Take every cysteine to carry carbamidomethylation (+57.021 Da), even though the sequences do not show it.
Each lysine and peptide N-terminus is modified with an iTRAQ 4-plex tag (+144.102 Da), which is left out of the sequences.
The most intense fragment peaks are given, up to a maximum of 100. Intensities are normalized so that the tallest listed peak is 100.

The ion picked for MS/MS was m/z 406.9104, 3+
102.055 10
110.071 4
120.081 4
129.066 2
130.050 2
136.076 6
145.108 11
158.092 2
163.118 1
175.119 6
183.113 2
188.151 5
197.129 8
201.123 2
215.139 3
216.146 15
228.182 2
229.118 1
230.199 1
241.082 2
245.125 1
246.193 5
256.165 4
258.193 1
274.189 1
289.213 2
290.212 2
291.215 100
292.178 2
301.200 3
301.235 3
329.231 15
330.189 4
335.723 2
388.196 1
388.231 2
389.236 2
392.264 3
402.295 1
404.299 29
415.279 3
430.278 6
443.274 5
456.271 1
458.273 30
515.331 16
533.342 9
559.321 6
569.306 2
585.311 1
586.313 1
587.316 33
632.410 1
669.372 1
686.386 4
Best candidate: ALEEVEIK
Conf.: 99%
Chemical formula: C49[13C]6H95N11[15N]2O17; Calculated monoisotopic mass: 1217.7111 Da; Share of listed intensity explained: 77%; Protein: Uncharacterized protein C10orf62 homolog (Q80Y39); Location: 164-171; Measured neutral mass: 1217.709 Da
Marked peaks: 291.215 y1+; 587.316 b4+; 458.273 b3+; 404.299 y2+; 515.331 y3-H2O+; 216.146 b1+; 329.231 b2+; 145.108 tag ion; 102.055 imm. E; 533.342 y3+; 430.278 a3+; 559.321 a4+; 188.151 a1+; 686.386 b5+; 301.235 a2+; 201.123 internal EV-CO; 569.306 b4-H2O+; 274.189 y1-NH3+; 229.118 internal EV; 632.410 y4+

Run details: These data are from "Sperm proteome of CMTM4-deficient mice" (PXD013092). The specimen is from Mus musculus. Recorded for this sample: material: sperm; itraq mix: Cmtm4 knockout and wild type. The proteins were cleaved with trypsin. Acquired on Q Exactive.